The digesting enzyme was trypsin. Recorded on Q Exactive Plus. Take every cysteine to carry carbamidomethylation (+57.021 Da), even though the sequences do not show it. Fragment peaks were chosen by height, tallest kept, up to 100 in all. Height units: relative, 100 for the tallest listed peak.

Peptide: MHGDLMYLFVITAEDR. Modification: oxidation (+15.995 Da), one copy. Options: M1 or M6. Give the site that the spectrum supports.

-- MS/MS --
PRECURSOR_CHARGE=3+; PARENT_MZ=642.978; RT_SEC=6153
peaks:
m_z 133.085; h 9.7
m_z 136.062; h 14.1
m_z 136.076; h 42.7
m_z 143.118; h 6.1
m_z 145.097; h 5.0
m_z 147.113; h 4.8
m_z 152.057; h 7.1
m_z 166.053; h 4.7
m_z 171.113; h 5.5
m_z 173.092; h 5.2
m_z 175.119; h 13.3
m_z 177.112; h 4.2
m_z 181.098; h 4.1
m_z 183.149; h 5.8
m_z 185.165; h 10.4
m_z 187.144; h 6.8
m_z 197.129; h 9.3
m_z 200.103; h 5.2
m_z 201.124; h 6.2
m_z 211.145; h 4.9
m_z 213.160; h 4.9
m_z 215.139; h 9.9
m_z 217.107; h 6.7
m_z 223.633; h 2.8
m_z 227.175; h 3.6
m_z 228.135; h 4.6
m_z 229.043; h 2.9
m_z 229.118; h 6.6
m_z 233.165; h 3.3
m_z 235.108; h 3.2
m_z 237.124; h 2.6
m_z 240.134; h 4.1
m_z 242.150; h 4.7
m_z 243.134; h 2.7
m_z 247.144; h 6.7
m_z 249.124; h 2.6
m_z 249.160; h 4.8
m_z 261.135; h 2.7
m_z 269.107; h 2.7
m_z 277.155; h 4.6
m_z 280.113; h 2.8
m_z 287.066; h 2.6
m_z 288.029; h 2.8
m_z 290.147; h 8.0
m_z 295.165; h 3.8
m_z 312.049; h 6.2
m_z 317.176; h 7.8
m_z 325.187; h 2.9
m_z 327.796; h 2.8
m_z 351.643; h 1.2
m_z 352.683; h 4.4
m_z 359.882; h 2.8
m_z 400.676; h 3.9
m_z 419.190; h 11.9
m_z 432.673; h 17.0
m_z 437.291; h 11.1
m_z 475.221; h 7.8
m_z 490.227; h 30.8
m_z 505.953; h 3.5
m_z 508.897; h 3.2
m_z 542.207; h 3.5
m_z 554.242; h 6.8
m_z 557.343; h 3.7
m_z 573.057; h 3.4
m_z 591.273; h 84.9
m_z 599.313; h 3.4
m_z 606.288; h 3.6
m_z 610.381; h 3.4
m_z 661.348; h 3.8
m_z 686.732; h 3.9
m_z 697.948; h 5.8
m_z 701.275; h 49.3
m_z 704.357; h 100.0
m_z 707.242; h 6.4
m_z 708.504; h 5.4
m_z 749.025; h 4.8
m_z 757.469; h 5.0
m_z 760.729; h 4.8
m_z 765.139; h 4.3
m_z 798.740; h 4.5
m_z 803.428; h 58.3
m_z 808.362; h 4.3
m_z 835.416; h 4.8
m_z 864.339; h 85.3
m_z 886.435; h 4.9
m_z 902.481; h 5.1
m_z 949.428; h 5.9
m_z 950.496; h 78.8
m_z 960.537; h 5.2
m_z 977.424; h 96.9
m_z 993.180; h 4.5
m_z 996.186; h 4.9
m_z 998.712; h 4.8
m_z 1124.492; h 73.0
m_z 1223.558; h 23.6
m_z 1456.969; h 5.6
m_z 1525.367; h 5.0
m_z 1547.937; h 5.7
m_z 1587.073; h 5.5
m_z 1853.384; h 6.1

Evidence: b2 at 269.107 and b5 at 554.242. Fits M6. Does not fit M1. The peptide is MHGDLM(ox)YLFVITAEDR, with the modification on M6.

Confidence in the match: 99%
Peak assignments: 175.119: y1, 290.147: y2, 419.190: y3, 490.227: y4, 591.273: y5, 704.357: y6, 352.683: y6++, 803.428: y7, 950.496: y8, 269.107: b2, 554.242: b5, 701.275: b6, 864.339: b7, 432.673: b7++, 977.424: b8, 1124.492: b9, 1223.558: b10, 949.428: a8, 145.097: internal-TA-CO, 173.092: internal-TA, 185.165: internal-VI-CO, 187.144: internal-IT-CO, 197.129: internal-IT-H2O, 201.124: internal-DL-CO, 213.160: internal-VI, 215.139: internal-IT, 229.118: internal-DL, 247.144: internal-FV, 249.160: internal-YL-CO, 277.155: internal-YL, 136.076: Y immonium